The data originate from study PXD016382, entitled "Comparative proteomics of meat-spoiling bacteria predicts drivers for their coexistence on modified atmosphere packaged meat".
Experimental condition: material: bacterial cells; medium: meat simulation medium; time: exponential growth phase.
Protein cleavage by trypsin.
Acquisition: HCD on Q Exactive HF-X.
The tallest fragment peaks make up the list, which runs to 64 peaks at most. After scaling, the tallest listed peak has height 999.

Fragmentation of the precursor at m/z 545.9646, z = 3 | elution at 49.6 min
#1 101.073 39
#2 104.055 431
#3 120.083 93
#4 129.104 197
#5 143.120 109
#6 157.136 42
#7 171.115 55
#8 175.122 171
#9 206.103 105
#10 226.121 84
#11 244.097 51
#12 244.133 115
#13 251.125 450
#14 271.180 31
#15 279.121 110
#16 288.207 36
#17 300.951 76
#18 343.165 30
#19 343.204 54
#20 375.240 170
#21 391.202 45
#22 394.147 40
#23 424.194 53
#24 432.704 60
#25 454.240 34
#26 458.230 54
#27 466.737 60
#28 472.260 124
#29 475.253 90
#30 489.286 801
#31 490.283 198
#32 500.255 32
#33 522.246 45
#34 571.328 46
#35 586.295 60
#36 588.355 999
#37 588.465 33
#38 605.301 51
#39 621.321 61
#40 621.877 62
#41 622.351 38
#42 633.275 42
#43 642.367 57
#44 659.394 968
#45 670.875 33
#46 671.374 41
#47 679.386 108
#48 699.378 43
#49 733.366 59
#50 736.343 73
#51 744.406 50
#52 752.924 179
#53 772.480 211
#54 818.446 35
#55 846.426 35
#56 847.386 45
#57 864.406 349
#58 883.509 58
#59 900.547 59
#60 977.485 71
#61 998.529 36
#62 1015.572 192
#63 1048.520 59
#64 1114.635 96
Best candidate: MFDKVDQLAVNSIR (firm)
Modifications: none | Calculated monoisotopic mass: 1634.8450 Da | Precursor error: +16.5 ppm | Taxon: Brochothrix thermosphacta | Precursor neutral mass: 1634.872 Da
Identified fragments: Imm-Q at 101.073, Imm-M at 104.055, Imm-F at 120.083, internal-AV-CO at 143.120, internal-AV at 171.115, y1 at 175.122, internal-DQ at 244.097, internal-DK at 244.133, a2 at 251.125, y2-NH3 at 271.180, b2 at 279.121, y2 at 288.207, internal-VDQ at 343.165, internal-DKV at 343.204, y3 at 375.240, internal-FDK at 391.202, b3 at 394.147, b7-NH3^2+ at 424.194, b7^2+ at 432.704, internal-DKVD at 458.230, y4-NH3 at 472.260, y4 at 489.286, b4 at 522.246, y5-NH3 at 571.328, y5 at 588.355, b5 at 621.321, y11^2+ at 621.877, y6-NH3 at 642.367, y6 at 659.394, y12-NH3^2+ at 670.875, y12-NH3^2+ 13C at 671.374, y12^2+ at 679.386, b6 at 736.343, y13-NH3^2+ at 744.406, y13^2+ at 752.924, y7 at 772.480, precursor^2+ at 818.446, b7-NH3 at 847.386, b7 at 864.406, y8-NH3 at 883.509, y8 at 900.547, b8 at 977.485, y9 at 1015.572, b9 at 1048.520, y10 at 1114.635